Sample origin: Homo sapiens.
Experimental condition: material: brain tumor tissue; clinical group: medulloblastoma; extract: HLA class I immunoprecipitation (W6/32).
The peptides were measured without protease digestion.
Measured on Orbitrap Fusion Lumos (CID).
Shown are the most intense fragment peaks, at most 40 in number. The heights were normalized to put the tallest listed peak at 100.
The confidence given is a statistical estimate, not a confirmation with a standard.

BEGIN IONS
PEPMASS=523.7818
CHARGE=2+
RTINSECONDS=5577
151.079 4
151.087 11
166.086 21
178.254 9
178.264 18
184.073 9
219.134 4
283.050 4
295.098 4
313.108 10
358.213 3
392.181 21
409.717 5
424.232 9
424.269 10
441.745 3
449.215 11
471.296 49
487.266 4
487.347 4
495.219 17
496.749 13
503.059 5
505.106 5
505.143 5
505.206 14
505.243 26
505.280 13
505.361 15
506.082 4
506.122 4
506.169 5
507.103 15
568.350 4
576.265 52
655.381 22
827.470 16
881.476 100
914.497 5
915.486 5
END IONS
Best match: LPFLPSPEF (prob. 99%)
Modifications: none | Chemical formula: C53H75N9O13 | Calculated monoisotopic mass: 1045.5484 Da | Mass error: +0.6 ppm | Bonds covered: 5 of 8 | Observed mass: 1045.549 Da | Order not shown by the fragments: L1-F3, P7-E8
Peaks accounted for:
166.09  y1
392.18  y3
576.27  y5
358.21  b3
471.30  b4
568.35  b5
655.38  b6
881.48  b8